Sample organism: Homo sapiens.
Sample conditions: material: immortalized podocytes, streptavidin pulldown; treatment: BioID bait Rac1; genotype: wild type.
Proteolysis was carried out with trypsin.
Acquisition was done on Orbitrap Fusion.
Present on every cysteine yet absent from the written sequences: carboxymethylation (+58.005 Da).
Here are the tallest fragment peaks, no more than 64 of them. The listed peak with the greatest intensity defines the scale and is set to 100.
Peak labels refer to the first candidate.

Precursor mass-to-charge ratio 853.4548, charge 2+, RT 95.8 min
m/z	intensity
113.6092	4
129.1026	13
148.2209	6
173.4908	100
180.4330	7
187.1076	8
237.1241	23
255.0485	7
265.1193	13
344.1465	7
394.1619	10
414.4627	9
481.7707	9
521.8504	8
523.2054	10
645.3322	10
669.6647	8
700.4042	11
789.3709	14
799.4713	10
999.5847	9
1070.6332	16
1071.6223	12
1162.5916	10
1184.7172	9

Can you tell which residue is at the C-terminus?
That is lysine (K).

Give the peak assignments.
700.4042 is y6; 799.4713 is y7; 999.5847 is y9; 1070.6332 is y10; 265.1193 is b2; 394.1619 is b3; 523.2054 is b4; 129.1026 is y1-H2O; 237.1241 is a2

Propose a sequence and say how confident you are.
1) TYEEIASLVAEQPKK [99%]

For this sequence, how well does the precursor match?
+1.0 ppm, based on a calculated m/z of 853.4540.

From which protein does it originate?
Sorting nexin-9 (SNX9, Q9Y5X1), residues 470 to 484.

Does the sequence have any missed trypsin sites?
1, on the C-terminal side of K14.

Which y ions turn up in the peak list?
y6, y7, y9 and y10.